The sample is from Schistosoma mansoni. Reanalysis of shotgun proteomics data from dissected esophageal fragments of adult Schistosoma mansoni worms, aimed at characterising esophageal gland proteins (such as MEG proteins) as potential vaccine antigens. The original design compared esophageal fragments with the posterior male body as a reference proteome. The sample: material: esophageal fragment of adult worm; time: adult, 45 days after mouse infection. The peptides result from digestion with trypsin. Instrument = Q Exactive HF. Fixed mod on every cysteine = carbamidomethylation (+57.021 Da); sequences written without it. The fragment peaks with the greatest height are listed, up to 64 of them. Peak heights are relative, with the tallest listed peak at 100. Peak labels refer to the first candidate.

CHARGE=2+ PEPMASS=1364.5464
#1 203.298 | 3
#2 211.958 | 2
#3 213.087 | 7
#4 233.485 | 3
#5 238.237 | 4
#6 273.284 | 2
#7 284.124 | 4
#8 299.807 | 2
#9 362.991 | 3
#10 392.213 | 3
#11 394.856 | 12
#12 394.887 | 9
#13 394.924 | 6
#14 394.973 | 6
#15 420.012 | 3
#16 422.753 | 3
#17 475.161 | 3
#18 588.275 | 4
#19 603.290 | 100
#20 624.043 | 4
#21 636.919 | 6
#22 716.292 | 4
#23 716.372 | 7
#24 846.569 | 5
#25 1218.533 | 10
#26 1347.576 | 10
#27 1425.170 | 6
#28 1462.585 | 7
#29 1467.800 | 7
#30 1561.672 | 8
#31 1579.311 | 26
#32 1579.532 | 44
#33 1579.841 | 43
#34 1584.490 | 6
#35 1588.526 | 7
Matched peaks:
- y5, 603.290
- y6 +I, 716.372
- y10, 1218.533
- y11 +E, 1347.576
- y12 +D, 1462.585
- y13 +V, 1561.672
- PDA internal, 284.124
Peptide: (+42.01)-MDYPDPDAGYVDEDEEEIPMAER
Confidence in the match: probable, 90%
Molecular formula: C115H166N26O47S2
Share of listed intensity explained: 39%
Cleavages seen: 6 of 22
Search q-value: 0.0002
Neutral mass: 2727.078 Da